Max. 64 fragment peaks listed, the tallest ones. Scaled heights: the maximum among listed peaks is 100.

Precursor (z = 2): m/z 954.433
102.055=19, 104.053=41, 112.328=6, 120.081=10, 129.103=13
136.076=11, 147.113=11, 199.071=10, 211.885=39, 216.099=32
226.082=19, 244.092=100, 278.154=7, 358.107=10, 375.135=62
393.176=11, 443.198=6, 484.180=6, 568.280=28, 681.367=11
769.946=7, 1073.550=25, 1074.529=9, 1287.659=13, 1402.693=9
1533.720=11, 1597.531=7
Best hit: NEMMDTITQYIFE[Methyl]MK
Confidence in the match: strong
Mods: methylation on E13 | Chemical formula: C83H130N18O27S3 | Explained intensity: 83% | Bond coverage: 9 of 14 | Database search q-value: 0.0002 | Precursor neutral mass: 1906.851 Da | Order not fixed by the main ion series: N1-E2, T6-I7, T8-Y10, F12-E13
Peaks accounted for: 102.055 imm(E); 104.053 imm(M); 120.081 imm(F); 129.103 y1-H2O; 136.076 imm(Y); 147.113 y1; 216.099 a2; 226.082 b2-H2O; 244.092 b2; 278.154 y2; 358.107 b3-NH3; 375.135 b3; 393.176 int. TQY; 568.280 y4; 681.367 y5; 1073.550 y8; 1287.659 y10; 1402.693 y11; 1533.720 y12

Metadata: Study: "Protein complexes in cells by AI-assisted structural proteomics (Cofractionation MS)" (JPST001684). The specimen is from Bacillus subtilis subsp. subtilis str. 168. Experimental condition: strain: 168. The enzyme used for digestion was trypsin. Spectra were acquired on Q Exactive.